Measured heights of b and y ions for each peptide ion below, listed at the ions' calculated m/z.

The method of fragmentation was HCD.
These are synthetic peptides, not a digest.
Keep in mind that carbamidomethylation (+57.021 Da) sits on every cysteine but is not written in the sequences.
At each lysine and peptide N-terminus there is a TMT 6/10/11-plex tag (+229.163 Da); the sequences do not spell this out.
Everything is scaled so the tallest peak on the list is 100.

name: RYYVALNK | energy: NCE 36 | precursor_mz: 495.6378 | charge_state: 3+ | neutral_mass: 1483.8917
  193.6393 | 14 b1²⁺
  245.6630 | 1 y2²⁺
  275.1710 | 8 b2²⁺
  302.2050 | 2 y3²⁺
  356.7026 | 22 b3²⁺
  376.2757 | 41 y1
  386.2713 | 8 b1
  387.2578 | 2 y5²⁺
  406.2368 | 21 b4²⁺
  441.7554 | 37 b5²⁺
  490.3187 | 100 y2
  498.2974 | 16 b6²⁺
  549.3347 | 2 b2
  555.3189 | 8 b7²⁺
  603.4027 | 42 y3
  674.4398 | 40 y4
  712.3979 | 11 b3
  773.5082 | 7 y5
  811.4664 | 12 b4
  882.5035 | 23 b5
  936.5716 | 5 y6
  995.5876 | 6 b6
  1099.6349 | 3 y7
  1109.6305 | 4 b7

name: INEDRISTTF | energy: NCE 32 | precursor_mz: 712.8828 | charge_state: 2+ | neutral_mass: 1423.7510
  166.0863 | 25 y1
  267.1339 | 29 y2
  343.2543 | 44 b1
  429.2375 | 46 b5²⁺
  457.2972 | 27 b2
  529.2956 | 21 b7²⁺
  579.8195 | 19 b8²⁺
  586.3398 | 63 b3
  630.3433 | 90 b9²⁺
  701.3668 | 96 b4
  724.3988 | 97 y6
  839.4258 | 64 y7
  857.4678 | 13 b5
  968.4683 | 17 y8
  1082.5112 | 100 y9

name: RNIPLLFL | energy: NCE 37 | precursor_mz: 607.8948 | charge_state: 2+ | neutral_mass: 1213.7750
  132.1019 | 5 y1
  279.1703 | 40 y2
  355.7292 | 33 b4²⁺
  386.2713 | 4 b1
  392.2544 | 1 y3
  412.2712 | 98 b5²⁺
  468.8132 | 100 b6²⁺
  500.3142 | 6 b2
  542.3475 | 33 b7²⁺
  602.3912 | 3 y5
  613.3983 | 10 b3
  710.4510 | 2 b4
  823.5352 | 28 b5
  936.6192 | 26 b6
  1083.6876 | 2 b7

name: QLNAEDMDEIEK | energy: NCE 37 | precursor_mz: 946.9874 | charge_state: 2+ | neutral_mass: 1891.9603
  358.2288 | 100 b1
  376.2757 | 64 y1
  471.3128 | 33 b2
  505.3183 | 36 y2
  585.3558 | 44 b3
  618.4024 | 25 y3
  656.3929 | 18 b4
  747.4450 | 37 y4
  785.4355 | 18 b5
  862.4719 | 14 y5
  900.4624 | 48 b6
  993.5124 | 28 y6
  1031.5029 | 7 b7
  1108.5393 | 15 y7
  1146.5299 | 34 b8
  1237.5819 | 7 y8
  1275.5724 | 20 b9
  1308.6190 | 12 y9
  1388.6565 | 10 b10
  1422.6620 | 9 y10
  1517.6991 | 7 b11
  1535.7461 | 13 y11

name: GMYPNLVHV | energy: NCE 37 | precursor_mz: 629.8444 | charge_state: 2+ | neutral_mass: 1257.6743
  255.1452 | 100 y2
  287.1917 | 5 b1
  354.2136 | 6 y3
  418.2321 | 22 b2
  571.3049 | 2 b8²⁺
  581.2955 | 72 b3
  678.3483 | 2 b4
  792.3912 | 84 b5
  905.4752 | 52 b6
  1004.5436 | 22 b7

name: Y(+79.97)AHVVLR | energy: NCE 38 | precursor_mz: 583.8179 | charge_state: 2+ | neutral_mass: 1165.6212
  175.1190 | 100 y1
  288.2030 | 21 y2
  387.2714 | 22 y3
  390.6858 | 39 b4²⁺
  440.2200 | 29 b5²⁺
  473.1999 | 12 b1
  486.3398 | 9 y4
  496.7620 | 6 b6²⁺
  623.3987 | 8 y5
  681.2959 | 52 b3
  694.4359 | 11 y6
  780.3643 | 27 b4
  879.4327 | 25 b5
  992.5168 | 13 b6

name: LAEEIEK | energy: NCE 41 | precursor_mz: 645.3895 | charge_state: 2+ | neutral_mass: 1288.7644
  343.2543 | 75 b1
  376.2757 | 71 y1
  414.2914 | 44 b2
  505.3183 | 47 y2
  543.3340 | 58 b3
  618.4024 | 32 y3
  672.3766 | 100 b4
  747.4450 | 22 y4
  785.4606 | 28 b5
  876.4876 | 17 y5
  914.5032 | 23 b6
  947.5247 | 37 y6